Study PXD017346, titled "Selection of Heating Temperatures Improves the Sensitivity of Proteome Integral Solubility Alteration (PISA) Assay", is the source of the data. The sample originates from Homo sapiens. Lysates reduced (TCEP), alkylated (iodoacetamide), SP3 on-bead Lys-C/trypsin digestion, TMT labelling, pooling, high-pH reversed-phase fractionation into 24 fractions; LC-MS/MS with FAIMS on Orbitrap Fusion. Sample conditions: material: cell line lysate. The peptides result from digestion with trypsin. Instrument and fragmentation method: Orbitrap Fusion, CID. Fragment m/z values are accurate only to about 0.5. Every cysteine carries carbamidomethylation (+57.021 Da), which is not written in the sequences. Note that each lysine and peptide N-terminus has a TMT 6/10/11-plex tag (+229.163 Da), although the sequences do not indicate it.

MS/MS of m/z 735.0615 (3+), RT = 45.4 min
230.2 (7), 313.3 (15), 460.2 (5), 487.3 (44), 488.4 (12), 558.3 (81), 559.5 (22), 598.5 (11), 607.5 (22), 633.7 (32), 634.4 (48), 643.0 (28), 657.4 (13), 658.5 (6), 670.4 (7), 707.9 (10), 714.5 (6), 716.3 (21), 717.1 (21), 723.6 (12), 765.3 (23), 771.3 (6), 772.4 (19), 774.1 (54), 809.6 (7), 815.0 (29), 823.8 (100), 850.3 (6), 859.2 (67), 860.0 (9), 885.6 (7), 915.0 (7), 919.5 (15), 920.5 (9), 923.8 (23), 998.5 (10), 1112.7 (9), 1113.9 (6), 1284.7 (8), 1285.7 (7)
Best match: DDPLTNLNTAFDVAE(-18.01)K
Conf.: 0.90
Chemical formula: C92[13C]8H157N21[15N]2O32
Cleavages seen: 12 of 15
Taxon: Homo sapiens
Observed mass: 2202.163 Da
Peak labels: b13 2+ or y13 2+ (823.8), y3 (558.3), b14 2+ (859.2), b12 2+ (774.1), y2 (487.3), b10-H2O 2+ (633.7), b10 2+ (643.0), b12-H2O 2+ or b12-NH3 2+ (765.3), y3 iso1 (559.5), b9 2+ (607.5), y11 2+ (717.1), b11 2+ (716.3), y5 (772.4), y6 (919.5), y4 (657.4), y2 iso1 (488.4), b9-H2O 2+ (598.5), b7 (998.5), y6 iso1 (920.5), b8 (1112.7), b10 (1284.7), b10 iso1 (1285.7), b6 (885.6), b4 (670.4), b5 (771.3), y4 iso1 (658.5), b2 (460.2)